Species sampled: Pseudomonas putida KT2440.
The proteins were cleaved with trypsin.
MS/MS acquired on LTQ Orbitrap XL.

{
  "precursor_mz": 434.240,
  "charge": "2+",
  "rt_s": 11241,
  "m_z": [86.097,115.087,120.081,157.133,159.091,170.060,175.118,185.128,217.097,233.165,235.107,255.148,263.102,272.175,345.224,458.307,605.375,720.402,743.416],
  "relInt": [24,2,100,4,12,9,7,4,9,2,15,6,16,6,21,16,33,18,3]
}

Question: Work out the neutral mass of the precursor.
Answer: The calculation (m/z − 1.00728) × 2 returns 866.465 Da.

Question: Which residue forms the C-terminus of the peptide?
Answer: It is arginine (R).

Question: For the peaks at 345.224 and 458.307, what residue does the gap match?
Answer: The interval measures 113.083 and matches leucine or isoleucine (L/I), residue mass 113.084.

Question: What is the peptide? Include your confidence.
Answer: FDFLGLR (99%)

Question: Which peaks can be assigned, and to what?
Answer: immonium L/I (86.097), immonium F (120.081), y1+ (175.118), a2+ (235.107), b2+ (263.102), y3+ (345.224), y4+ (458.307), y5+ (605.375), y6+ (720.402)

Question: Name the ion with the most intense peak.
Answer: That peak, m/z 120.081, is immonium F: the immonium ion of phenylalanine.